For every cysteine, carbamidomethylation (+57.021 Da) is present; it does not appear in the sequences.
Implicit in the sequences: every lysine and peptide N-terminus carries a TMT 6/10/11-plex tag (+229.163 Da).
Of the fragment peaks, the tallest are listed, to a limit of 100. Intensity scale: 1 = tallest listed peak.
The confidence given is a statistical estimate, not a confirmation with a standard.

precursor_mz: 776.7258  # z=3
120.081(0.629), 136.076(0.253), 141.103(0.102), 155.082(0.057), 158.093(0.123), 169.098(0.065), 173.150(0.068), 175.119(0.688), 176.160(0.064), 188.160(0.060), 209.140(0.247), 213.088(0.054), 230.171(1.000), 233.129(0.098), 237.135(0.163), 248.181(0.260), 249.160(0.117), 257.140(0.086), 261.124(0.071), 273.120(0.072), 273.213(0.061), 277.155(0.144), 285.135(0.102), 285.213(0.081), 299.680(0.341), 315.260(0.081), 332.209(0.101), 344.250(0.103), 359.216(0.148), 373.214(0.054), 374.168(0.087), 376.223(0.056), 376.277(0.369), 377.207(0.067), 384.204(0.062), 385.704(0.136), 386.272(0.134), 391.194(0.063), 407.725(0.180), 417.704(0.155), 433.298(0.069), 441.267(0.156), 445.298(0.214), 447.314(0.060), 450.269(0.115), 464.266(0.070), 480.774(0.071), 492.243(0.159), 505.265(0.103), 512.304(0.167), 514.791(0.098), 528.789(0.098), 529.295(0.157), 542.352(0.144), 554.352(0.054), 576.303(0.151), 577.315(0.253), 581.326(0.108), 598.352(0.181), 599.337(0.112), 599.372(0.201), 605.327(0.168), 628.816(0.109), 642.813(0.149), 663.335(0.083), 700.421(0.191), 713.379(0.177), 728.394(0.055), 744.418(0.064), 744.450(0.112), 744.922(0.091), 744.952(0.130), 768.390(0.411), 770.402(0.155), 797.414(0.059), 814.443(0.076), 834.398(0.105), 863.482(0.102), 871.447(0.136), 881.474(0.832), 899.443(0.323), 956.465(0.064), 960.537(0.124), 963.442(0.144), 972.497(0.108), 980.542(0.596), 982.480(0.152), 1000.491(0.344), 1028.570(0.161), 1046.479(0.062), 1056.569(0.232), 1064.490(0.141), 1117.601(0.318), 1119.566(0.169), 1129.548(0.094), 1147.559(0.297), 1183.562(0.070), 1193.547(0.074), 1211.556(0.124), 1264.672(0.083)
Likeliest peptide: M[Oxidation]QASNGETFHVLYLTTDR [0.99]
PTMs: oxidation on M1
Precursor error: +5.9 ppm
Intensity explained: 51%
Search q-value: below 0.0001
From protein: Semaphorin-7A (Sema7a, Q9QUR8)
Taxon: Mus musculus
Stretches of unproven order: N5-G6, T16-D17
Fragment ions: 120.081 -> immonium F | 136.076 -> immonium Y | 158.093 -> y(1)-17 | 175.119 -> y(1) | 230.171 -> intact tag | 273.120 -> y(2)-17 | 374.168 -> y(3)-17 | 376.223 -> int VLY | 377.207 -> b(1) | 384.204 -> int FHV | 391.194 -> y(3) | 441.267 -> b(2)-64 | 492.243 -> y(4) | 505.265 -> b(2) | 512.304 -> b(3)-64 | 576.303 -> b(3) | 599.337 -> b(4)-64 | 605.327 -> y(5) | 663.335 -> b(4) | 713.379 -> b(5)-64 | 768.390 -> y(6) | 770.402 -> b(6)-64 | 834.398 -> b(6) | 881.474 -> y(7) | 899.443 -> b(7)-64 | 963.442 -> b(7) | 980.542 -> y(8) | 1000.491 -> b(8)-64 | 1046.479 -> b(8)-18 | 1064.490 -> b(8) | 1117.601 -> y(9) | 1147.559 -> b(9)-64 | 1183.562 -> a(9) | 1193.547 -> b(9)-18 | 1211.556 -> b(9) | 1264.672 -> y(10)

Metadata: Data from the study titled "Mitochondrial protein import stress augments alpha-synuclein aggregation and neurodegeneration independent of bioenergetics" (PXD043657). This one is from Mus musculus. Sample details: material: spinal cord, Triton X-100 insoluble fraction; extract: 0.5% Triton X-100 insoluble fraction. The protease used was trypsin. Note that the instrument was Orbitrap Fusion Lumos.